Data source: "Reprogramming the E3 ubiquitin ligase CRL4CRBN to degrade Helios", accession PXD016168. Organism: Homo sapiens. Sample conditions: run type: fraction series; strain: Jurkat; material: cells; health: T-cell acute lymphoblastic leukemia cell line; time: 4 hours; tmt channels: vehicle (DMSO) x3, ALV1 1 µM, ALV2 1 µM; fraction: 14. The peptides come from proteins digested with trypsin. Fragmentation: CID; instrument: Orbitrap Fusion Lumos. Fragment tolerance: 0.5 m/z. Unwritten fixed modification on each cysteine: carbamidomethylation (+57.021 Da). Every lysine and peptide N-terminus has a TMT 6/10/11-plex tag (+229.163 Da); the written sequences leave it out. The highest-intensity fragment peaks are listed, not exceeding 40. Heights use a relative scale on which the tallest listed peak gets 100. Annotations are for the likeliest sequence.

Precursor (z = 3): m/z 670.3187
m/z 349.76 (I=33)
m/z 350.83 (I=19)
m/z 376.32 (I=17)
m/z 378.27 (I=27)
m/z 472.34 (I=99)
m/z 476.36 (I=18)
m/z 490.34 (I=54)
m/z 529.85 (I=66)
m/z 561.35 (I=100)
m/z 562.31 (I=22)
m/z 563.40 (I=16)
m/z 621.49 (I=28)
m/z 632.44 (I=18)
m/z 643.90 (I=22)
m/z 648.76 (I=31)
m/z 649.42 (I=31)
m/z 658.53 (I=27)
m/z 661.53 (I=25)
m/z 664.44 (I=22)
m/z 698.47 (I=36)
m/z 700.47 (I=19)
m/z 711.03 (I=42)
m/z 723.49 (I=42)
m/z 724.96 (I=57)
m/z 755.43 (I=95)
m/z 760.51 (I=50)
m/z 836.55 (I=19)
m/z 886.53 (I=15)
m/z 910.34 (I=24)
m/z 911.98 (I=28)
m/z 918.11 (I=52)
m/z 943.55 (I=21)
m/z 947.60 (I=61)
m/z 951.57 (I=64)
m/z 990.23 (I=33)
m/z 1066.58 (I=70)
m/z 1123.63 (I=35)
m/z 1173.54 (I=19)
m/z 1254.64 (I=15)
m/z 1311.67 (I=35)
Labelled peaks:
mz,ion
561.35,y_5+
472.34,y_9++
755.43,y_7+
1066.58,b_7+
529.85,y_10++
951.57,b_6+
724.96,b_11++
490.34,y_4+
918.11,b_15++
760.51,b_12++
723.49,b_4+
698.47,y_6+
1123.63,b_8+
1311.67,b_10+
349.76,y_6++
378.27,y_7++
664.44,precursor-H2O+++
643.90,y_12++
943.55,y_9+
1173.54,y_11+
836.55,b_5+
476.36,b_2+
1254.64,b_9+
886.53,y_8+
Top candidate: VFSCLDDGMGHASVER (confidence 99%)
Modified residues: only the fixed ones
Elemental formula: C81[13C]4H134N23[15N]O28S2
Theoretical neutral mass: 2007.9345 Da
Error: -0.1 ppm
Matched intensity: 71%
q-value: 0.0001
Protein match: Ninein (NIN, Q8N4C6)
Protein's organism: Homo sapiens
Precursor neutral mass: 2007.934 Da
Residues the ladder does not order: V1-F2, S3-C4, S13-E15